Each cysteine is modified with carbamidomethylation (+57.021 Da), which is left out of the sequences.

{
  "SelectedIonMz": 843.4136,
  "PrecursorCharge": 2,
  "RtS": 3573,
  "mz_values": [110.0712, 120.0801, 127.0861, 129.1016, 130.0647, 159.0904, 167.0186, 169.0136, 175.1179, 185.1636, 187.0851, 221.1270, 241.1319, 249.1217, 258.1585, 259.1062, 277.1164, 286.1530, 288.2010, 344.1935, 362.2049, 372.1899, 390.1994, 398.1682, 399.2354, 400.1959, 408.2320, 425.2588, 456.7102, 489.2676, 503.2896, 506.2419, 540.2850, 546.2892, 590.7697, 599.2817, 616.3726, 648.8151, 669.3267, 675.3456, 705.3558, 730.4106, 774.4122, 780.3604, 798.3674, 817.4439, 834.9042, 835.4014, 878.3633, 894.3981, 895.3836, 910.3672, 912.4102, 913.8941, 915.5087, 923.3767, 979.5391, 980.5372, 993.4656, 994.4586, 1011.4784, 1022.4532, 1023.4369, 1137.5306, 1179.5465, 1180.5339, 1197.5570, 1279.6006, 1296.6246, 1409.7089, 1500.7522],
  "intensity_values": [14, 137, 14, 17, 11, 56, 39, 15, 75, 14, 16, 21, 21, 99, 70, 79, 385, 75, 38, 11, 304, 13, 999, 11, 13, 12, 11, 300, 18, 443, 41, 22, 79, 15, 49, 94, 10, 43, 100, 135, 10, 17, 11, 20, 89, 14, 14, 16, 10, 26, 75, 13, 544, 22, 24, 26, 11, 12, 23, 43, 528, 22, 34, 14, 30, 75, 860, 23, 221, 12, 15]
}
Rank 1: [Acetyl]-SFLVWVNEEDHLR
Confidence: very high, 99%
Alternatives: none in contention
Formula: C77H112N20O23; Precursor mass error: -4.9 ppm; Protein: Creatine kinase M-type (CKM, P06732); Neutral mass: 1684.813 Da
Peaks accounted for:
m/z 110.0712: imm H
m/z 120.0801: imm F
m/z 159.0904: imm W
m/z 175.1179: y1
m/z 249.1217: a2
m/z 258.1585: int. VW-CO
m/z 259.1062: b2-H2O
m/z 277.1164: b2
m/z 286.1530: int. VW
m/z 288.2010: y2
m/z 362.2049: a3
m/z 372.1899: b3-H2O
m/z 390.1994: b3
m/z 399.2354: int. LVW
m/z 400.1959: int. WVN
m/z 408.2320: y3-NH3
m/z 425.2588: y3
m/z 456.7102: y7++
m/z 489.2676: b4
m/z 506.2419: y8++
m/z 540.2850: y4
m/z 590.7697: y9-NH3++
m/z 599.2817: y9++
m/z 648.8151: y10++
m/z 669.3267: y5
m/z 675.3456: b5
m/z 705.3558: y11++
m/z 774.4122: b6
m/z 780.3604: y6-H2O
m/z 798.3674: y6
m/z 834.9042: p-NH3++
m/z 835.4014: p-NH3++ iso1
m/z 894.3981: y7-H2O
m/z 895.3836: y7-NH3
m/z 912.4102: y7
m/z 993.4656: y8-H2O
m/z 994.4586: y8-NH3
m/z 1011.4784: y8
m/z 1179.5465: y9-H2O
m/z 1180.5339: y9-NH3
m/z 1197.5570: y9
m/z 1279.6006: y10-NH3
m/z 1296.6246: y10
m/z 1409.7089: y11

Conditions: This one is from Homo sapiens. The proteins underwent trypsin digestion. How were the ions fragmented? By HCD.